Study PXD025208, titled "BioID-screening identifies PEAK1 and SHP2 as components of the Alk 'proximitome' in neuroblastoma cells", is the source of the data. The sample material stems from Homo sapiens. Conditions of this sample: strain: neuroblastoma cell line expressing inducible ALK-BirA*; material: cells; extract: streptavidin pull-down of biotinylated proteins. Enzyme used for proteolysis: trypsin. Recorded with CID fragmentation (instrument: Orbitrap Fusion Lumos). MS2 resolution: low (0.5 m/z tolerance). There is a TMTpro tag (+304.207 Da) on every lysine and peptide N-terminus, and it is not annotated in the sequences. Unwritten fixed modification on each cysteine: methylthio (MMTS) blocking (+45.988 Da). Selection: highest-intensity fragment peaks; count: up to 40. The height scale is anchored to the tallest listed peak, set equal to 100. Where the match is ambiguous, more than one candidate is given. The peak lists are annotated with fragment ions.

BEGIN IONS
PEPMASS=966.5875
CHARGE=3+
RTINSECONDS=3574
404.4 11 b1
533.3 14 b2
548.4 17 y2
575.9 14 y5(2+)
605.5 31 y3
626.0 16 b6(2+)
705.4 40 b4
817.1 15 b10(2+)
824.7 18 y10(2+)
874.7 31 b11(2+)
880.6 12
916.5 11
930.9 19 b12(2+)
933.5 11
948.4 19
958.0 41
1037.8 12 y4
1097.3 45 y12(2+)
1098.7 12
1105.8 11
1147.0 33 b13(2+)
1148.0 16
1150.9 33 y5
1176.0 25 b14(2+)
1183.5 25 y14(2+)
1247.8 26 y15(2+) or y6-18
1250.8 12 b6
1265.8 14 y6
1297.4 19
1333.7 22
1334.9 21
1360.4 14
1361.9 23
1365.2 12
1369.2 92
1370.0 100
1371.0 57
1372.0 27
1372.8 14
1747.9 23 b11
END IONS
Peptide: VEGDLKGPEVDIKGPK
Probability: 50%
Alternative assignments: VEGDLKGPEVDLKGPK - 50%
Mass alone cannot separate the I and L versions.
Observed mass: 2896.741 Da